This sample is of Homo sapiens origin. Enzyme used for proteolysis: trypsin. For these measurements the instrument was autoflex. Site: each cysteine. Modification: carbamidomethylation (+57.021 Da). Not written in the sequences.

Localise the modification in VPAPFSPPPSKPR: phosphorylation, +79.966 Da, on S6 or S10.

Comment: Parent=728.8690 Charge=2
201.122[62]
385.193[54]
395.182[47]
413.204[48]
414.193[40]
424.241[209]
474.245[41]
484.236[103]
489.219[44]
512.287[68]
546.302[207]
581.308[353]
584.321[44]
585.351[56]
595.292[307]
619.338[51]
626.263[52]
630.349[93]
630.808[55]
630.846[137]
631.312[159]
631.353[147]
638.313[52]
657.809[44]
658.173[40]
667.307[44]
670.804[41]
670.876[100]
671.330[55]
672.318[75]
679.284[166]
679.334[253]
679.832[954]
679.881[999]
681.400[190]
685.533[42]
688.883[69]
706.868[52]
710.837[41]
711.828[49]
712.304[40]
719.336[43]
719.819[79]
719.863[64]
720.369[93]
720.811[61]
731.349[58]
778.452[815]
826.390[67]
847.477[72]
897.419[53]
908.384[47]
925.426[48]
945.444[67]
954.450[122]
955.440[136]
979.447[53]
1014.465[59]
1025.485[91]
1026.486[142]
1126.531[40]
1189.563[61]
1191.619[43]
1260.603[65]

S6 accounts for b6 at 679.284, y6 at 681.400 and y7 at 778.452, which S10 cannot do. It is on S6, making the peptide VPAPFS(ph)PPPSKPR.

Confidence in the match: high, 99%
Peak assignments: 681.400 y6, 778.452 y7, 945.444 y8, 1189.563 y10, 595.292 y10 2+, 1260.603 y11, 630.808 y11 2+, 679.334 y12 2+, 512.287 b5, 679.284 b6, 847.477 y8-H3PO4, 424.241 y8-H3PO4 2+, 546.302 y10-H3PO4 2+, 630.349 y12-H3PO4 2+, 581.308 b6-H3PO4, 679.881 p-H3PO4 2+, 719.863 p-H2O 2+, 720.369 p-NH3 2+, 630.846 y12-H3PO4 2+ isotope, 631.353 y12-H3PO4 2+ 2nd isotope